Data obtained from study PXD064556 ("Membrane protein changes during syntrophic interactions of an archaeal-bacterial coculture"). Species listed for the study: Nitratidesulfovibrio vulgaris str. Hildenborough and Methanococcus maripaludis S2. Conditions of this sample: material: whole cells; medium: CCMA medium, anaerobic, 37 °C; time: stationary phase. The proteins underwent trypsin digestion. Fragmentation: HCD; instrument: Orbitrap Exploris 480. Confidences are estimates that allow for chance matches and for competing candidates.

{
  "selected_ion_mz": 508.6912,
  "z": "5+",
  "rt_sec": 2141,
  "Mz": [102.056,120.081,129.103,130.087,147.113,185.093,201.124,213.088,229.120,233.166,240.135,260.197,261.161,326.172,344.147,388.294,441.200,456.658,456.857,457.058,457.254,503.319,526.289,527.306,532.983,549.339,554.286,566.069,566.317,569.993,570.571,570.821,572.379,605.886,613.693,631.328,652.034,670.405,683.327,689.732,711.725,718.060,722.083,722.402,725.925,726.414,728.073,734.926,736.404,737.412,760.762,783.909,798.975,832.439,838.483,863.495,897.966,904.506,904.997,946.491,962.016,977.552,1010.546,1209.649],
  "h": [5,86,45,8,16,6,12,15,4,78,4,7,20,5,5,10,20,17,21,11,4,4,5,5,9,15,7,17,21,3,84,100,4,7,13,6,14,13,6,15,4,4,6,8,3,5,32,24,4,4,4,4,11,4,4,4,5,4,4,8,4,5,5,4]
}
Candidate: FLPDIDLEKEEIPREVLDKIK
Estimated confidence: 99%
Competing matches: none
Elemental formula: C116H191N27O36
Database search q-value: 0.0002
Source protein: CDC48 cell division cycle protein family member (MMP0176, Q6M0U2)
Species: Methanococcus maripaludis
Precursor neutral mass: 2538.420 Da
Order not shown by the fragments: F1-L2, P13-L17
Annotation: [(147.113, "y(1)"), (260.197, "y(2)"), (388.294, "y(3)"), (503.319, "y(4)"), (549.339, "y(9)++"), (605.886, "y(10)++"), (670.405, "y(11)++"), (734.926, "y(12)++"), (798.975, "y(13)++"), (532.983, "y(13)+++"), (863.495, "y(14)++"), (613.693, "y(15)+++"), (977.552, "y(16)++"), (652.034, "y(16)+++"), (689.732, "y(17)+++"), (728.073, "y(18)+++"), (456.658, "y(19)^5"), (261.161, "b(2)"), (129.103, "y(1)-H2O"), (130.087, "y(1)-NH3"), (725.925, "y(12)-H2O++"), (726.414, "y(12)-NH3++"), (1010.546, "b(17)-NH3++"), (233.166, "a(2)"), (185.093, "int. PD-CO"), (201.124, "int. DI-CO"), (213.088, "int. PD"), (229.120, "int. DI"), (326.172, "int. LPD"), (344.147, "int. DID"), (441.200, "int. PDID"), (554.286, "int. PDIDL"), (683.327, "int. PDIDLE"), (102.056, "Imm-E"), (120.081, "Imm-F"), (456.857, "y(19)^5 isotope"), (457.058, "y(19)^5 2nd isotope")]